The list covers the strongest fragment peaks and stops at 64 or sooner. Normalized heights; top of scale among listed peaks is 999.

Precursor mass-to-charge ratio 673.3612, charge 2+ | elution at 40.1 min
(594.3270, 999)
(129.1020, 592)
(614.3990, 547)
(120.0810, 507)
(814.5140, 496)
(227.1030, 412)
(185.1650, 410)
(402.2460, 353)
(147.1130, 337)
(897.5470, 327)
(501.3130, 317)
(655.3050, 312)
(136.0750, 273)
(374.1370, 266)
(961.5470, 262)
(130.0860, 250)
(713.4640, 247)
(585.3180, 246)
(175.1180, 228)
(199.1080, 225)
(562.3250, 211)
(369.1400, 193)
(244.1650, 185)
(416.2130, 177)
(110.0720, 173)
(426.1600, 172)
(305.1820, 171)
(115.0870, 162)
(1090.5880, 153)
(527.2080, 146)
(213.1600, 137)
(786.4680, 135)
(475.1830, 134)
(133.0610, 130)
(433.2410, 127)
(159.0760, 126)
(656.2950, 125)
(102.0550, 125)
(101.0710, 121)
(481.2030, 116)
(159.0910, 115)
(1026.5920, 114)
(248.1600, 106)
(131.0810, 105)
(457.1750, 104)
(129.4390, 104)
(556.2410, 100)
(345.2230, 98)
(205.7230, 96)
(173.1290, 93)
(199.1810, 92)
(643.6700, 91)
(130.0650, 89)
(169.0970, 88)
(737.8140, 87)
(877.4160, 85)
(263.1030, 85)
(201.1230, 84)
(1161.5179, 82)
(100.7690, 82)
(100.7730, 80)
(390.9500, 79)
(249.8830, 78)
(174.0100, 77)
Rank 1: SAPEM(ox)TVLVGGLR [confident, 99%]
Monoisotopic mass: 1344.7071 Da
Explained intensity: 42%
Bonds covered: 10 of 12
Source protein: Catalase-peroxidase (katG, P9WIE5)
Residues: 620-632
Cleavage: one end was not made by the enzyme
Order taken from the database: S1-A2, G11-L12
Peak annotations: 102.0550 = E immonium; 131.0810 = a2; 159.0760 = b2; 175.1180 = y1; 345.2230 = y3; 374.1370 = internal-PEM(ox); 402.2460 = y4; 475.1830 = internal-PEM(ox)T; 501.3130 = y5; 562.3250 = y11-CH4SO++; 585.3180 = y11-H2O++; 594.3270 = y11++; 614.3990 = y6; 713.4640 = y7; 814.5140 = y8; 897.5470 = y9-CH4SO; 961.5470 = y9; 1026.5920 = y10-CH4SO; 1090.5880 = y10

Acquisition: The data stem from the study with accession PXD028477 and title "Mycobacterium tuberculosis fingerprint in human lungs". Species listed for the study: Homo sapiens and Mycobacterium tuberculosis H37Rv. Proteins were proteolysed with trypsin. Measured on Q Exactive HF-X.